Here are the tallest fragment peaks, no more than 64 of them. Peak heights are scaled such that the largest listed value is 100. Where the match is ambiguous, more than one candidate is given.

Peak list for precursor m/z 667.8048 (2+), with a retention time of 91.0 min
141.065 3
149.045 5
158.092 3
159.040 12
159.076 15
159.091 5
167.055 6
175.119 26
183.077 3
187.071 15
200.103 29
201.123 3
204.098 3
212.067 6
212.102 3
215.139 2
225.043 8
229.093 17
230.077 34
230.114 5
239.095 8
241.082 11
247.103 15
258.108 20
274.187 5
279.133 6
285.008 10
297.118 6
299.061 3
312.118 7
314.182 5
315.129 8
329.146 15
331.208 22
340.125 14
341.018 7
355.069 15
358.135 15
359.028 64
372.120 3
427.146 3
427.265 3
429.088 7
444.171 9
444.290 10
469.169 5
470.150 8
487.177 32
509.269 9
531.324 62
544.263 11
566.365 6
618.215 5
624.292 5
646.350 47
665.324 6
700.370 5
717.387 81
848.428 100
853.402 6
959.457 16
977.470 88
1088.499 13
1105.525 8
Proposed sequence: (carb)-DAQEMADSLGVR (moderate)
Matched peaks:
y_1-NH3 158.092
b_1 159.040
internal AD-CO 159.076
y_1 175.119
internal AD 187.071
internal AQ 200.103
internal SL 201.123
b_2-H2O 212.067
b_2 230.077
internal QE-CO 230.114
internal QE 258.108
y_2 274.187
y_3-NH3 314.182
internal AQE 329.146
y_3 331.208
b_3-H2O 340.125
b_3 358.135
y_4-NH3 427.265
y_4 444.290
b_4-H2O 469.169
b_4-NH3 470.150
b_4 487.177
y_5 531.324
y_10-H2O++ 544.263
b_5 618.215
y_6 646.350
y_7 717.387
y_8 848.428
y_9-H2O 959.457
y_9 977.470
y_10-NH3 1088.499
y_10 1105.525

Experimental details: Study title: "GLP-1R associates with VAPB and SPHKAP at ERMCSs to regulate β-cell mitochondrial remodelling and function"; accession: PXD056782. The material is from Rattus norvegicus. Recorded for this sample: material: beta cell line (insulinoma cells); extract: anti-FLAG co-immunoprecipitate, on-bead tryptic digest. Peptides were generated by digestion with trypsin. Note that the data were acquired on Q Exactive with HCD fragmentation.